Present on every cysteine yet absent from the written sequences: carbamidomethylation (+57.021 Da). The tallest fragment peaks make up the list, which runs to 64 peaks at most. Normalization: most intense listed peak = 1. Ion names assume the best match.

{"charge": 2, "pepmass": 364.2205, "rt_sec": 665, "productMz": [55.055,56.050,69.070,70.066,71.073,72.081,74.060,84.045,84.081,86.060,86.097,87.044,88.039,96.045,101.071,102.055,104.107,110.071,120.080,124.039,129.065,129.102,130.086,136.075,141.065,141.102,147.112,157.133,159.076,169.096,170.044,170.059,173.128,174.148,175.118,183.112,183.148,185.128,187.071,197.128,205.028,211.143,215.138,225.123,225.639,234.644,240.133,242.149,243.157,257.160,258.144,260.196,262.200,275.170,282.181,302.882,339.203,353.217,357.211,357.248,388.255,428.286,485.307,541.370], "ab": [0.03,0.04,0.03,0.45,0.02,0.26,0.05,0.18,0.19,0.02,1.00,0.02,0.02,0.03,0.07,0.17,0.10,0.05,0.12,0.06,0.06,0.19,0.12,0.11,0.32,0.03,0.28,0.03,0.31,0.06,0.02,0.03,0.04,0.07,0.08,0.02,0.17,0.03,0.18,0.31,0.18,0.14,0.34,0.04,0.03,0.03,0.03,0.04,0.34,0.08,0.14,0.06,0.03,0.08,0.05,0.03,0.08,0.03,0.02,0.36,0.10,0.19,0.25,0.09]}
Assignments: 86.097 [imm L/I] | 70.066 [imm P] | 357.248 [y3] | 159.076 [a2] | 147.112 [y1] | 129.102 [y1-18] | 428.286 [y4] | 84.081 [imm K-17] | 187.071 [b2] | 84.045 [imm E-18] | 102.055 [imm E] | 130.086 [y1-17] | 541.370 [y5] | 260.196 [y2] | 282.181 [IAP internal]
Peptide candidates:
- GEIAPLK - 0.98
Mods: none
Elemental formula: C33H58N8O10
Error: -1.6 ppm
Share of listed intensity explained: 47%
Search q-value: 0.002
From protein: Dystrophin (Dmd, P11531)
Protein's organism: Mus musculus
Residues the ladder does not order: G1-E2

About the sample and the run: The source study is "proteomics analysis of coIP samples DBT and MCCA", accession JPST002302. The sample originates from Mus musculus. Sample details: genotype: wild type; treatment: anti-MCCA antibody pull-down. The proteins were cleaved with trypsin. MS instrument: Q Exactive | fragmentation: HCD.